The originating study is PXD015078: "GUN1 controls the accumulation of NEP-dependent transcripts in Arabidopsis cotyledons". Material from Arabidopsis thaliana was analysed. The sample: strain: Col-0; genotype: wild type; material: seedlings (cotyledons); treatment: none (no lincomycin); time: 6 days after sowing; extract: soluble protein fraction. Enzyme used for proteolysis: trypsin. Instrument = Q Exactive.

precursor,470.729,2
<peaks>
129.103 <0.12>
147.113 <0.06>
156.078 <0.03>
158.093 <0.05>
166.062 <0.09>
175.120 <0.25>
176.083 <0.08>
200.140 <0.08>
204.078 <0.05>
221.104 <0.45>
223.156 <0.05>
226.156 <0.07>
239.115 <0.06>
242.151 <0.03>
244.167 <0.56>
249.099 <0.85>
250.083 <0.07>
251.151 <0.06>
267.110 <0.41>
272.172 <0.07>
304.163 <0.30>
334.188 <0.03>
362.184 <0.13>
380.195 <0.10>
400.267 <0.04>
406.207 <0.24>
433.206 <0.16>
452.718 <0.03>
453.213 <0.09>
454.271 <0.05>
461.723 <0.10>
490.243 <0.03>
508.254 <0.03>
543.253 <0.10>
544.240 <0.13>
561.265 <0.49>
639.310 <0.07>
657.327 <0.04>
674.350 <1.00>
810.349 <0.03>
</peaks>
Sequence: EHLQEER
Certainty: almost certain, 99%
Modified residues: none
Chemical formula: C38H61N13O15
Calculated mass: 939.4410 Da
Intensity explained: 69%
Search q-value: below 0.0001
Measured neutral mass: 939.443 Da
Stretches of unproven order: none
Peaks accounted for: y1 175.120; y2 304.163; y3 433.206; y4 561.265; y5 674.350; y6²⁺ 406.207; b2 267.110; b3 380.195; b4 508.254; y1-NH3 158.093; y4-H2O 543.253; y4-NH3 544.240; y5-NH3 657.327; b2-H2O 249.099; b3-H2O 362.184; b4-H2O 490.243; a2 239.115; prec-H2O²⁺ 461.723; int HL-CO 223.156; int LQ 242.151; int HL 251.151